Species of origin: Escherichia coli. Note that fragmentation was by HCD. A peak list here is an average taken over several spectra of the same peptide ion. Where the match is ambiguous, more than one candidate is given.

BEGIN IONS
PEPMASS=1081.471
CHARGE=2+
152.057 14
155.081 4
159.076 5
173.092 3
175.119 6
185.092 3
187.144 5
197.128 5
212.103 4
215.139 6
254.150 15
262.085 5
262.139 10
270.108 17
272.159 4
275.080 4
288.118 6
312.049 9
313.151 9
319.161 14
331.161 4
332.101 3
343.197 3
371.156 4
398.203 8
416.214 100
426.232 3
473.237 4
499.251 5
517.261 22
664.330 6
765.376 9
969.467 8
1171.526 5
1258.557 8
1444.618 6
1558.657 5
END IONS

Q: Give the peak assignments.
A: {"y2": 262.139, "y3": 319.161, "y4": 416.214, "y5": 517.261, "y6": 664.330, "y7": 765.376, "y9": 969.467, "y11": 1171.526, "y12": 1258.557, "y14": 1444.618, "y15": 1558.657, "b2": 215.139, "b3": 272.159, "b4": 343.197, "y4-H2O": 398.203, "y5-H2O": 499.251, "b2-H2O": 197.128, "b3-H2O": 254.150, "b5-H2O": 426.232, "a2": 187.144, "int(PG)": 155.081, "int(TG)": 159.076, "int(AT)": 173.092, "int(TC(cam))": 262.085, "int(PGD)": 270.108, "int(C(cam)N)": 275.080, "int(TGAT)": 331.161, "int(C(cam)NG)": 332.101, "int(TPGD)": 371.156}

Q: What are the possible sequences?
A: ITGATC(cam)NGESSDGFTFTPGDK
P(correct): 99%
Could also be: n/a

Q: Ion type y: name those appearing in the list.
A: y2, y3, y4, y5, y6, y7, y9, y11, y12, y14 and y15.

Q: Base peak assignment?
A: The signal at m/z 416.214 corresponds to y4, namely the last 4 residues (PGDK), charge 1+.

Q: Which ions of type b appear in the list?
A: b2, b3 and b4.